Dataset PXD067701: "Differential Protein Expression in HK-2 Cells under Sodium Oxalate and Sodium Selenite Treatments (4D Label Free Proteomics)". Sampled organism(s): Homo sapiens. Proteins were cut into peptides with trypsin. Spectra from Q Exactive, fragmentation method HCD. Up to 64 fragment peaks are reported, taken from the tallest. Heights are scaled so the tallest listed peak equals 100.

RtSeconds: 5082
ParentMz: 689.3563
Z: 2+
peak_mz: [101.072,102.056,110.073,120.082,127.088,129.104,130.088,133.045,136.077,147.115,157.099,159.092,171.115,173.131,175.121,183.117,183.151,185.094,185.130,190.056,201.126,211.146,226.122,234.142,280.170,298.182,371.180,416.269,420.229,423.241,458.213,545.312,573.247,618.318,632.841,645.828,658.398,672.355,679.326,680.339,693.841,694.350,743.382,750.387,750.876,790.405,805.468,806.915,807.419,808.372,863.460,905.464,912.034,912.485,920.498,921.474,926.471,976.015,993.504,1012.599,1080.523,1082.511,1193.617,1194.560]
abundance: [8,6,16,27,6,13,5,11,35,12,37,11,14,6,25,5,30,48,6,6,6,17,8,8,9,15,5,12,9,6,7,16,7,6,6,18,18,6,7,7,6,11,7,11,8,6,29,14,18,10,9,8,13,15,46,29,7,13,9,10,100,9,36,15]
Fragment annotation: 175.121 y1, 416.269 y3, 545.312 y4, 658.398 y5, 805.468 y6, 920.498 y7, 1080.523 y8, 1193.617 y9, 185.094 b2, 298.182 b3, 458.213 b4, 573.247 b5, 280.170 b3-H2O, 157.099 a2, 183.151 internal PI-CO, 211.146 internal PI, 371.180 internal PIC(+57.02), 101.072 immonium Q, 102.056 immonium E, 120.082 immonium F, 133.045 immonium C(cam)
Interpretation: SPIC(+57.02)DFLELQR, probability 0.99
Monoisotopic mass: 1376.6758 Da; Precursor error: +16.1 ppm; Bond coverage: 8 of 10; Protein: Cell cycle and apoptosis regulator protein 2 (CCAR2, Q8N163); Protein positions: 235-245; Organism: Homo sapiens; Neutral mass: 1376.698 Da